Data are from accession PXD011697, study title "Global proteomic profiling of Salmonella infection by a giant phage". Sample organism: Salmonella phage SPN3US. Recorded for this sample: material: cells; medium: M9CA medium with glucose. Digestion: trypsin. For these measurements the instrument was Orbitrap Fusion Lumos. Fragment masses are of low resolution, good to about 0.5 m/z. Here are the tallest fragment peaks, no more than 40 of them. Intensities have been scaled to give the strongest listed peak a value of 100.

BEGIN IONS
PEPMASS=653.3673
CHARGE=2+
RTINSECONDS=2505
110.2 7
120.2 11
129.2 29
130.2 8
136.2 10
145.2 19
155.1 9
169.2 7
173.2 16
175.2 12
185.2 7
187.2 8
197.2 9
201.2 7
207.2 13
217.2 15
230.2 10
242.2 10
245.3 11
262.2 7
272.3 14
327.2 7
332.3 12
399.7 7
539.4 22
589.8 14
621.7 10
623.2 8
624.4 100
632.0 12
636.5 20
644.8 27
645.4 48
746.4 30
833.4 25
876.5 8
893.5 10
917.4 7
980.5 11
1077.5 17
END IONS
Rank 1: KTALTEFSRPR
Confidence: 99%
Formula: C57H96N18O17; Error: -0.0 ppm; Bond coverage: 3 of 10; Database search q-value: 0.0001; Precursor neutral mass: 1304.720 Da
Peaks accounted for: imm(F) at 120.2 | y1 at 175.2 | b2 at 230.2 | y2 at 272.3